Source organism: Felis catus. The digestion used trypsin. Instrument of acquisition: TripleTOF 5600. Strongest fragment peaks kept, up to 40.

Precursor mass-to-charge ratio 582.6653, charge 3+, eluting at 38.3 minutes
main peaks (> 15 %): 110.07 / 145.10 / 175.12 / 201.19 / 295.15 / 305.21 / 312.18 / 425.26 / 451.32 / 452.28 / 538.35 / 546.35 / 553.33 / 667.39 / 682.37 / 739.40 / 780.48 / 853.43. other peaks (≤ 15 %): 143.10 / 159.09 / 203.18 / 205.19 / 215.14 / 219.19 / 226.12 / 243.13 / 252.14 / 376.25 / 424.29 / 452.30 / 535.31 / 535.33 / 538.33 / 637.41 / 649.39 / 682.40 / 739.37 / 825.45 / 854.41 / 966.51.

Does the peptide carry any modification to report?
Yes, it is modified: an iTRAQ 8-plex tag on the N-terminus.

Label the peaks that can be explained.
175.12: y(1); 312.18: y(2); 425.26: y(3); 538.35: y(4); 667.39: y(5); 780.48: y(6); 452.28: b(1); 553.33: b(2); 682.37: b(3); 739.40: b(4); 853.43: b(5); 966.51: b(6); 295.15: y(2)-NH3; 535.33: b(2)-H2O; 424.29: a(1); 825.45: a(5); 215.14: internal LE-CO; 243.13: internal LE; 110.07: immonium H; 305.21: whole tag

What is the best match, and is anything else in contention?
[iTRAQ8plex]-FTEGNILELLHR (99%)

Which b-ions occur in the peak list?
b1, b2, b3, b4, b5 and b6.

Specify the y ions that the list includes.
y1, y2, y3, y4, y5 and y6.

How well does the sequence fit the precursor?
The expected m/z is 582.6666, making the error -2.2 ppm.